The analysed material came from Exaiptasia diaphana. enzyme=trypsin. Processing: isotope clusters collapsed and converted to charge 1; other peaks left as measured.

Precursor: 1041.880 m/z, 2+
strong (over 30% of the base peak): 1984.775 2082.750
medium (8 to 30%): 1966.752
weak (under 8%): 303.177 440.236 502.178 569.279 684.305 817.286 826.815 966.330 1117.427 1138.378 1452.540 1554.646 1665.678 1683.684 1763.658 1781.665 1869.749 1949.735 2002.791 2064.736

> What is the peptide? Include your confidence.
DADEAEGEKGDS[Phospho]DDEHQR (0.99)

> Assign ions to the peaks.
303.177 y2 | 440.236 y3 | 502.178 b5 | 569.279 y4 | 684.305 y5 | 817.286 b8 | 826.815 y14^2+ | 966.330 y7 | 1117.427 b11 | 1138.378 y9 | 1452.540 y12 | 1554.646 y14-H3PO4 | 1683.684 y15-H3PO4 | 1763.658 y15-H2O | 1781.665 y15 | 1869.749 y17-H3PO4 | 2082.750 prec